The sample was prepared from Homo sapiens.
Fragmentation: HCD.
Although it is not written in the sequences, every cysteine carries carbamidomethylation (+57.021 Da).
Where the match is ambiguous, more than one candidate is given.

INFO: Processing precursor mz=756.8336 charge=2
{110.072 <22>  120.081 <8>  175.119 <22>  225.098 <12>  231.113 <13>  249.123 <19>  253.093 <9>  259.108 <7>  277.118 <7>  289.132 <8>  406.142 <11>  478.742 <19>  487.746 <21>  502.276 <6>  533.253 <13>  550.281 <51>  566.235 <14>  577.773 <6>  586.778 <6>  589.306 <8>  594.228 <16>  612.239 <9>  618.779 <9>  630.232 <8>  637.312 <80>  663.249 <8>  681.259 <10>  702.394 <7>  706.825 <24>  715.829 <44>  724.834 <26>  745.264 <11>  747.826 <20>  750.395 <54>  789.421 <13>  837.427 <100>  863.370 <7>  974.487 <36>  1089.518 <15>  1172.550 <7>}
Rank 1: EFM(ox)DHSISPFMR [99%]
Modifications: oxidation on M3 | Elemental formula: C66H97N17O20S2 | Calculated monoisotopic mass: 1511.6537 Da | Mass error: -0.7 ppm | Precursor neutral mass: 1511.653 Da
Fragment assignments: H immonium = 110.07, F immonium = 120.08, y1 = 175.12, internal-HS = 225.10, a2 = 249.12, internal-DH = 253.09, b2-H2O = 259.11, b2 = 277.12, y2-NH3 = 289.13, b3-H2O = 406.14, y8-H2O^2 = 478.74, y8^2 = 487.75, y4-NH3 = 533.25, y4 = 550.28, y10-CH4SO^2 = 586.78, b5-CH4SO = 612.24, y10^2 = 618.78, y5 = 637.31, precursor-CH4SO^2 = 724.83, b6-H2O = 745.26, precursor-H2O^2 = 747.83, y6 = 750.40, y7 = 837.43, y8 = 974.49, y9 = 1089.52, y10-CH4SO = 1172.55